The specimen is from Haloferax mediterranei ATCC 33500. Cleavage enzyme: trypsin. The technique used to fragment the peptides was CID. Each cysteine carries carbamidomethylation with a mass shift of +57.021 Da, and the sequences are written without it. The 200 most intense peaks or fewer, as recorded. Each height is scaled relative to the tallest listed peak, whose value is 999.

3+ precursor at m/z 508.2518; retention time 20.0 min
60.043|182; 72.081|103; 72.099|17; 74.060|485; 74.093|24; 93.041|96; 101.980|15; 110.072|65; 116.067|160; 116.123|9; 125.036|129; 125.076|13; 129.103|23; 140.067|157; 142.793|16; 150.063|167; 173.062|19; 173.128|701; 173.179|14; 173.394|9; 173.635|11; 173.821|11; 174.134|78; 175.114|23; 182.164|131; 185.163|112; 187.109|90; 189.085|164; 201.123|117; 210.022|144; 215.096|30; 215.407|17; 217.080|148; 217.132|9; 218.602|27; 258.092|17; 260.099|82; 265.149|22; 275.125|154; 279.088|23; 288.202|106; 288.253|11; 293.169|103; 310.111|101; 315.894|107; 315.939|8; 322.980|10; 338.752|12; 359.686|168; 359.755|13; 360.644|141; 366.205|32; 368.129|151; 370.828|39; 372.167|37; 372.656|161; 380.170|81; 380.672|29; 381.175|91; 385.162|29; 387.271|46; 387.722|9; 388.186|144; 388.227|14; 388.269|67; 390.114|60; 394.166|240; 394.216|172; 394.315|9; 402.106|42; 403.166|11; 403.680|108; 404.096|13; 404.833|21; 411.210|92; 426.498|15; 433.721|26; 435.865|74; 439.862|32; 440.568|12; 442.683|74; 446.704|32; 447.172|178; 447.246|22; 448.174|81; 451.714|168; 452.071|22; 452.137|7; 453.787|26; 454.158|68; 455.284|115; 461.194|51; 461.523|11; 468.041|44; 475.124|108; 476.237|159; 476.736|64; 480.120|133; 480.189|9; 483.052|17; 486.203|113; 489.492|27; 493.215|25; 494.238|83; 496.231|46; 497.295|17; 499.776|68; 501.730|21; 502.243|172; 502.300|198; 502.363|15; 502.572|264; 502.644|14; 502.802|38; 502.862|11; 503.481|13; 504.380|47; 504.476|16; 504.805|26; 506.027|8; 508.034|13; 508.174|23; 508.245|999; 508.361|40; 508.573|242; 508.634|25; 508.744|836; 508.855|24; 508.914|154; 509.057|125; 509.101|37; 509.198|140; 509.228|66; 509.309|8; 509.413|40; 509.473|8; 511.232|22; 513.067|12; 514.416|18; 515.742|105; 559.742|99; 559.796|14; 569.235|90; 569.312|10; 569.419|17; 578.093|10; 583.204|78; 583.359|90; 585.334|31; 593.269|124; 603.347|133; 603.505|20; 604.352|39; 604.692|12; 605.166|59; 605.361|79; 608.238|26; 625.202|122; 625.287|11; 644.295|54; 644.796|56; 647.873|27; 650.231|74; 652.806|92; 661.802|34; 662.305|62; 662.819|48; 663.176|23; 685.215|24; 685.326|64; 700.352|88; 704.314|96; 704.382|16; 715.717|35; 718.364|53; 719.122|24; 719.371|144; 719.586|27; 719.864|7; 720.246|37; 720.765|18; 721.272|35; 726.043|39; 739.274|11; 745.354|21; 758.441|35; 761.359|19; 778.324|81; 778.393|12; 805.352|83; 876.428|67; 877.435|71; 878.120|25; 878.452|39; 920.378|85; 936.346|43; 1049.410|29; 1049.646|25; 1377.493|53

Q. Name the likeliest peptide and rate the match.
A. TVHHGDGTDTDVLR
Confidence: highly likely

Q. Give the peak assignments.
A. 175.114: y_1, 288.202: y_2, 387.271: y_3, 502.300: y_4, 603.347: y_5, 718.364: y_6, 359.686: y_6^2, 876.428: y_8, 496.231: y_9^2, 593.269: y_11^2, 661.802: y_12^2, 201.123: b_2, 704.314: b_7, 805.352: b_8, 920.378: b_9, 585.334: y_5-H2O, 293.169: y_5-H2O^2, 700.352: y_6-H2O, 515.742: y_10-H2O^2, 652.806: y_12-H2O^2, 74.060: a_1, 173.128: a_2, 502.243: prec-H2O^3, 502.572: prec-NH3^3, 508.245: prec^3, 310.111: internal HGD, 447.172: internal HHGD, 72.081: imm V, 110.072: imm H, 448.174: internal HHGD isotope, 604.352: y_5 isotope, 877.435: y_8 isotope

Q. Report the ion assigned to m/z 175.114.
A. The ion y_1 accounts for m/z 175.114: the last residue (R), charge 1+.

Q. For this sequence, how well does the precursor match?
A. By calculation the m/z is 508.2463, which means an error of +10.7 ppm.

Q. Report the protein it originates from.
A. NAD-dependent epimerase/dehydratase family protein (kefC, I3R641), residues 462 to 475.